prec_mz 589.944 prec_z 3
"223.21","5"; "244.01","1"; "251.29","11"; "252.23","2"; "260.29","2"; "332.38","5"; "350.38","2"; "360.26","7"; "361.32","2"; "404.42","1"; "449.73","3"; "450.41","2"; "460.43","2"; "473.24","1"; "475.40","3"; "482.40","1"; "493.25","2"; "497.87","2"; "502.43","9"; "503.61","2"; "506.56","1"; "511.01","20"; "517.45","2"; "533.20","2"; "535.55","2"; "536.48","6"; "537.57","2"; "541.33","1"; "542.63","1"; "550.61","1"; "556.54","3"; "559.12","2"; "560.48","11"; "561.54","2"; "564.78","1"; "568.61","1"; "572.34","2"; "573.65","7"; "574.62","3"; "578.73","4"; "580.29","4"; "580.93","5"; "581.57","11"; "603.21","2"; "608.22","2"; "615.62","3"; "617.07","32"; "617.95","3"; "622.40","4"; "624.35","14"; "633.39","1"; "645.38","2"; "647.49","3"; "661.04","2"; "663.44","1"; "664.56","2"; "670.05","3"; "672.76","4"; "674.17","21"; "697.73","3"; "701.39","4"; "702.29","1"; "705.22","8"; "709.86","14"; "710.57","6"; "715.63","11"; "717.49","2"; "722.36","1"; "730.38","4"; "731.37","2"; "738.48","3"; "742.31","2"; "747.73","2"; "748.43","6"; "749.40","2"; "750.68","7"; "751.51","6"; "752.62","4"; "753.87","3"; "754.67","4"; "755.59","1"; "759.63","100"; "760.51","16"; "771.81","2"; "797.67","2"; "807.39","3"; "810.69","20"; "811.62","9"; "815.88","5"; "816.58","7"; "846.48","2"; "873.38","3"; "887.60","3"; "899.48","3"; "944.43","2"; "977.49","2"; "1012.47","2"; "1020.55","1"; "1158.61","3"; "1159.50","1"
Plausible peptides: {"HIVGEPDFNHFDGQR": "99%"}
Molecular formula: C78H110N24O24 | Backbone bonds with an ion: 8 of 14 | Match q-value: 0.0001 | Observed mass: 1766.810 Da | Order not shown by the fragments: H1-I2, G4-E5, P6-D7, N9-H10, G13-R15
Fragment matches:
mz,ion
223.21,a2
251.29,b2
332.38,b3-H2O
350.38,b3
360.26,y3
361.32,y3 iso1
475.40,y4
511.01,y8^2
536.48,b5
537.57,b5 iso1
617.07,y10^2
622.40,y5
647.49,b11^2
705.22,b12^2
709.86,y12^2
748.43,b7
749.40,b7 iso1
759.63,y13^2 or y6
873.38,y7

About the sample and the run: The study covers Bathymodiolus thermophilus and Bathymodiolus azoricus. The sample: material: gill tissue. Peptides were generated by digestion with trypsin. Fragments were measured at unit resolution, so match them within 0.5 m/z.